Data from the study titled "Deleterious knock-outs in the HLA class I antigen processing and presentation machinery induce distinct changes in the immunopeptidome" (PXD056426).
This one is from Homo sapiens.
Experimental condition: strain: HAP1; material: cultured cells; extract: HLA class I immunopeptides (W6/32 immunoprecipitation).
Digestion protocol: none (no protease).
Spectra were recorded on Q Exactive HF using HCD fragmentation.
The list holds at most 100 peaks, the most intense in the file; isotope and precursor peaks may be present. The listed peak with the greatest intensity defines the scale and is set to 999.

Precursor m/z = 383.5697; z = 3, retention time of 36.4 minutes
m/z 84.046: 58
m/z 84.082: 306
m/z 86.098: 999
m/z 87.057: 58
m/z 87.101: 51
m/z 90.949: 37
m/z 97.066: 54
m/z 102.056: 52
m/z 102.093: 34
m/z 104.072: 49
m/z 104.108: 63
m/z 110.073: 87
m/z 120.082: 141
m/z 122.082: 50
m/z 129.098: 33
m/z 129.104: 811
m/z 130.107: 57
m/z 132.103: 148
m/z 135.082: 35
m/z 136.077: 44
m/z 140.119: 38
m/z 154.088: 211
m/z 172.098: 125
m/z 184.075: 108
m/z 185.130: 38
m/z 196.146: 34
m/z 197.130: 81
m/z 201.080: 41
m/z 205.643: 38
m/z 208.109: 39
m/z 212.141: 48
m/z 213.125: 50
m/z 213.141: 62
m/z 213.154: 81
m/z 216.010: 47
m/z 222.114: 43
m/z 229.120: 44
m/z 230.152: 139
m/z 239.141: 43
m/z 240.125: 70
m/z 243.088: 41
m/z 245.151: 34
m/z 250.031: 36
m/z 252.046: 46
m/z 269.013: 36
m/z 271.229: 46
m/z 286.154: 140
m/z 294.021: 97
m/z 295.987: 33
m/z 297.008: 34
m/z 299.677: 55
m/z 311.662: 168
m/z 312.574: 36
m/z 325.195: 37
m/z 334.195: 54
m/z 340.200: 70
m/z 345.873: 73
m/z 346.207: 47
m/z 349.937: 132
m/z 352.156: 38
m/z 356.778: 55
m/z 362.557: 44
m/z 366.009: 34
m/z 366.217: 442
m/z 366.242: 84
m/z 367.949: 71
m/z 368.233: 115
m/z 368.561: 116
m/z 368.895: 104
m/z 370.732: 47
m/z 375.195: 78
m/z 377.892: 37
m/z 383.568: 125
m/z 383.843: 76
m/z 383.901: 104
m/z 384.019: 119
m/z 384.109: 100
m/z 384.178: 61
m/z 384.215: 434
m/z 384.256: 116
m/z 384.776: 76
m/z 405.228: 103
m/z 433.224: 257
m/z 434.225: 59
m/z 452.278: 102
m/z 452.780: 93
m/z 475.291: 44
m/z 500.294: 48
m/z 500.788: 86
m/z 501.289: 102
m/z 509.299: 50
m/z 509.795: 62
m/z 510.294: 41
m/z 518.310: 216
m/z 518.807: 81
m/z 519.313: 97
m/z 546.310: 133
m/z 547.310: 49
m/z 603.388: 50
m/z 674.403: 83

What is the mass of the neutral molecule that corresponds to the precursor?
1147.687 Da, i.e. (m/z − 1.00728) × 3.

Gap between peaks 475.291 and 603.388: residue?
The separation is 128.097, consistent with lysine (K) at residue mass 128.095.

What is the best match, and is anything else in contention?
REFLKTKNL (99%)

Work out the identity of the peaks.
mz,ion
132.103,y1
475.291,y4
603.388,y5
286.154,b2
433.224,b3
546.310,b4
674.403,b5
452.278,b7(2+)
509.299,b8(2+)
229.120,y2-NH3
208.109,b3-H2O(2+)
500.294,b8-H2O(2+)
500.788,b8-NH3(2+)
405.228,a3
518.310,a4
377.892,parent-NH3(3+)
383.568,parent(3+)
84.046,E-H2O immonium
84.082,K-NH3 immonium
86.098,L/I immonium
87.057,N immonium
102.056,E immonium
120.082,F immonium
87.101,L/I immonium+i
383.901,parent(3+)+i
434.225,b3+i
452.780,b7(2+)+i
501.289,b8-NH3(2+)+i
509.795,b8(2+)+i
510.294,b8(2+)+2i
519.313,a4+i
547.310,b4+i

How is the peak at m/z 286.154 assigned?
The annotation at m/z 286.154 is b2, which stands for the first 2 residues (RE), charge 1+.

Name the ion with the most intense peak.
Peak at m/z 86.098, assigned L/I immonium: the immonium ion of leucine or isoleucine.

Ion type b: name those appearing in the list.
b2, b3, b4, b5, b7 and b8.

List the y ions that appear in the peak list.
y1, y4 and y5.